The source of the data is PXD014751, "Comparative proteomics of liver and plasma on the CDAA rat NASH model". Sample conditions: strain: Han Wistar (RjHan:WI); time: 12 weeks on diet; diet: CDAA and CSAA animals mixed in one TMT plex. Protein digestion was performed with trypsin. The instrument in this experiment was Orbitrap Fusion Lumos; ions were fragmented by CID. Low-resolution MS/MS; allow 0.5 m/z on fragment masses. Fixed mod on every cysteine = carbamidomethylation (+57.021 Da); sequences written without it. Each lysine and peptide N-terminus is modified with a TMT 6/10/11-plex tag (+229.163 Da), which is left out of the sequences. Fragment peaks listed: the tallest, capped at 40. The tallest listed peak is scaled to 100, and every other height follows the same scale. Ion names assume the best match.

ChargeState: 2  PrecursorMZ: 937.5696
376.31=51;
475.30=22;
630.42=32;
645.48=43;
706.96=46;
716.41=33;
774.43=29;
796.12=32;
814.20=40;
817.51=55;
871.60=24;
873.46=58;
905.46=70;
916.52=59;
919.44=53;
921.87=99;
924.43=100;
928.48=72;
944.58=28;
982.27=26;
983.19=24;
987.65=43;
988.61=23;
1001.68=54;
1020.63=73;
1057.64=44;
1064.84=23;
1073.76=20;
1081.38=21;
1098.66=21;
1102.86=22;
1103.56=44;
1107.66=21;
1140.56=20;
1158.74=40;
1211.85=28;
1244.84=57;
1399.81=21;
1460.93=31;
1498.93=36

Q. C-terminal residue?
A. That is lysine (K).

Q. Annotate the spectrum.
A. y1 (376.31) | y2 (475.30) | y4 (645.48) | y5 (716.41) | y6 (817.51) | y8 (1001.68) | y11 (1244.84) | y13 (1460.93) | b4 (630.42) | b6 (774.43) | b7 (873.46) | b8 (944.58) | b9 (1057.64) | b10 (1158.74) | b13 (1399.81) | b14 (1498.93) | b11-H2O (1211.85) | precursor-H2O^2+ (928.48)

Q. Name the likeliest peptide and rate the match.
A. AISESGVALTAGLVK - 99%